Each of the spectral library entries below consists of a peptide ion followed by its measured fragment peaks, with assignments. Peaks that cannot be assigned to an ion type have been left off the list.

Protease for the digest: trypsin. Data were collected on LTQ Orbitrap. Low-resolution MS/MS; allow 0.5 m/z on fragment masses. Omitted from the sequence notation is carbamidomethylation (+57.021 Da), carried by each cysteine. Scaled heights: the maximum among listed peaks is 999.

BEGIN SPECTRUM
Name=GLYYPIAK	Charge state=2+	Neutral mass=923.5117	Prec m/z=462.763
│ m/z │ RA │ assignment │
│ 171.07 │ 132 │ b(2) │
│ 334.24 │ 88 │ b(3) │
│ 377.83 │ 133 │ y(6)++ │
│ 428.39 │ 50 │ y(4) │
│ 453.71 │ 121 │ precursor-H2O++ │
│ 497.33 │ 21 │ b(4) │
│ 591.52 │ 226 │ y(5) │
│ 592.62 │ 22 │ y(5) M+1 │
│ 754.49 │ 999 │ y(6) │
│ 755.58 │ 87 │ y(6) M+1 │
│ 778.40 │ 23 │ b(7) │
END SPECTRUM
Probability: 0.98

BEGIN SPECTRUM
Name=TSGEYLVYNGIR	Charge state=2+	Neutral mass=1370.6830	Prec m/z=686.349
│ m/z │ RA │ assignment │
│ 288.23 │ 64 │ y(2) │
│ 345.36 │ 90 │ y(3) │
│ 357.35 │ 42 │ b(4)-H2O │
│ 375.35 │ 41 │ b(4) │
│ 459.41 │ 166 │ y(4) │
│ 520.16 │ 51 │ b(5)-H2O │
│ 538.19 │ 128 │ b(5) │
│ 592.58 │ 98 │ y(10)++ │
│ 622.45 │ 899 │ y(5) │
│ 633.41 │ 142 │ b(6)-H2O │
│ 651.28 │ 224 │ b(6) │
│ 677.22 │ 999 │ precursor-H2O++ │
│ 721.44 │ 549 │ y(6) │
│ 732.53 │ 198 │ b(7)-H2O │
│ 750.42 │ 400 │ b(7) │
│ 834.59 │ 284 │ y(7) │
│ 913.48 │ 140 │ b(8) │
│ 997.56 │ 249 │ y(8) │
│ 1010.63 │ 62 │ b(9)-NH3 │
│ 1027.57 │ 92 │ b(9) │
│ 1084.53 │ 77 │ b(10) │
│ 1183.54 │ 48 │ y(10) │
│ 1197.53 │ 127 │ b(11) │
END SPECTRUM
Probability: 0.99